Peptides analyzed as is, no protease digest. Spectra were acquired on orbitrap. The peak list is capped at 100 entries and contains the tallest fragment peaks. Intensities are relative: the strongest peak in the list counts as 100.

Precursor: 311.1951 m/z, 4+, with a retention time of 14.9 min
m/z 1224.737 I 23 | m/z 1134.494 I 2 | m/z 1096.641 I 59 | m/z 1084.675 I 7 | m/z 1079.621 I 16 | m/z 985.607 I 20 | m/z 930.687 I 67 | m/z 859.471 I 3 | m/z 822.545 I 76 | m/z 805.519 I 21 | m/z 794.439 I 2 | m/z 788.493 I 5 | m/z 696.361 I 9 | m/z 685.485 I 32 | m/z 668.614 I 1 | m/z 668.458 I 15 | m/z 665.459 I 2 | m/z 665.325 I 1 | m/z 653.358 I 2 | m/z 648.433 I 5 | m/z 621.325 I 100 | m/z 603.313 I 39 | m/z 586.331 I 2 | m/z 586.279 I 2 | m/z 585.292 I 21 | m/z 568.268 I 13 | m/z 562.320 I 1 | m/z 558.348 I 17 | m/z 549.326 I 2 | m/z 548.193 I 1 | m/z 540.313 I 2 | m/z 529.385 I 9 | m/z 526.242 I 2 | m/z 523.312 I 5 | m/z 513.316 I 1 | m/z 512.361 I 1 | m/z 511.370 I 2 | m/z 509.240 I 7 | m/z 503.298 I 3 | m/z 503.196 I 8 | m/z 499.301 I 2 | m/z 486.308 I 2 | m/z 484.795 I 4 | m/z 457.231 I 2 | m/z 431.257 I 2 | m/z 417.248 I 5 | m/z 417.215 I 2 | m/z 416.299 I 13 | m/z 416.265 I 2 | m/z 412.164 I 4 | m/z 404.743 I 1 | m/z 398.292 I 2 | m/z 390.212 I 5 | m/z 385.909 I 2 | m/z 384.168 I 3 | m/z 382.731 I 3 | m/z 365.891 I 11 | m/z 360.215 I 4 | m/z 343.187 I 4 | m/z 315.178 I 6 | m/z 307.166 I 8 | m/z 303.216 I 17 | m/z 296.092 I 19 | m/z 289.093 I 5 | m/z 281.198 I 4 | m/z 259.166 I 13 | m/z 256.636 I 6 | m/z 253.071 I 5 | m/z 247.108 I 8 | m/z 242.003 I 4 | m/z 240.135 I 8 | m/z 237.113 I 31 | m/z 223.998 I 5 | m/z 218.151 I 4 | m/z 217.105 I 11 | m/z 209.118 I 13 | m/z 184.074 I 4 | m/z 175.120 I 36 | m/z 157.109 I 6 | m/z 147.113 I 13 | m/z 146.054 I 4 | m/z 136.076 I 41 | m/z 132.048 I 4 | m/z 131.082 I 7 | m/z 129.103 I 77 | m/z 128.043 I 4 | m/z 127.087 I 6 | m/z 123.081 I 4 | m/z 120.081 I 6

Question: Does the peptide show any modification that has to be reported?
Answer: No, none to report.

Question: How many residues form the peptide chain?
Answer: Peptide length = 9 residues.

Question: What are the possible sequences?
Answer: KQYHRILKR
Chance of being right: 99%

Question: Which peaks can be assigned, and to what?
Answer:
136.076 → Imm-Y
157.109 → y1-18
175.120 → y1
240.135 → b2-17
303.216 → y2
398.292 → y3-18
416.299 → y3
457.231 → int. YHR
484.795 → y7-17^2+
511.370 → y4-18
512.361 → y4-17
529.385 → y4
585.292 → int. QYHR
668.458 → y5-17
685.485 → y5
696.361 → b5-17
805.519 → y6-17
822.545 → y6
985.607 → y7
1096.641 → y8-17

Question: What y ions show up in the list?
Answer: y1, y2, y3, y4, y5, y6 and y7.

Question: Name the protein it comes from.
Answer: Nuclear transcription factor Y subunit alpha (NFYA, P23511), residues 270 to 278.

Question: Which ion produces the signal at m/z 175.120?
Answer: The peak at m/z 175.120 is the ion y1, which here means the last residue (R), charge 1+.